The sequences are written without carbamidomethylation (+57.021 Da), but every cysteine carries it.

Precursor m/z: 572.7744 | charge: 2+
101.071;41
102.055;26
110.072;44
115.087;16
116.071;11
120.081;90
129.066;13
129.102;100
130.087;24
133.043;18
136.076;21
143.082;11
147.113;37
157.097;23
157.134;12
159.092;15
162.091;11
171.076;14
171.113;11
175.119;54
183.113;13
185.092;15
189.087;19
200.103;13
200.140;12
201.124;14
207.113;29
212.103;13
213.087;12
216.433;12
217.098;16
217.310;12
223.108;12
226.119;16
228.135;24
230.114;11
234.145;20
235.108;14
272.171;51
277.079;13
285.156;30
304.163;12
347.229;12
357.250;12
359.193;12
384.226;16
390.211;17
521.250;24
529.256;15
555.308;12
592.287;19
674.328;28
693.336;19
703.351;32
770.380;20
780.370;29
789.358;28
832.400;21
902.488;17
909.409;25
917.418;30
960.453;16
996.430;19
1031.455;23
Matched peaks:
y1 +R: 175.12
y2 +P: 272.17
y5 +CEL: 674.33
y6 +D: 789.36
y7 +Q: 917.42
y8 +N: 1031.46
b2 +IN: 228.14
a2: 200.14
imm Q: 101.07
imm E: 102.06
imm C(cam): 133.04
Call: INQDCELPR (0.99)
Mods: only the fixed ones
Elemental formula: C46H77N15O17S
Calculated monoisotopic mass: 1143.5343 Da
Share of listed intensity explained: 24%
Bond coverage: 6 of 8
Protein match: Sodium channel protein type 8 subunit alpha (SCN8A, Q9UQD0)
Protein positions: 908-916
Measured neutral mass: 1143.534 Da
Residues the ladder does not order: C5-L7

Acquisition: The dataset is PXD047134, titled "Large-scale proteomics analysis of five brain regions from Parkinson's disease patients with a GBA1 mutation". The sample was obtained from Homo sapiens. The sample: material: brain tissue; clinical group: idiopathic Parkinson's disease. Protease for the digest: trypsin. Acquisition details: instrument Q Exactive HF, fragmentation HCD.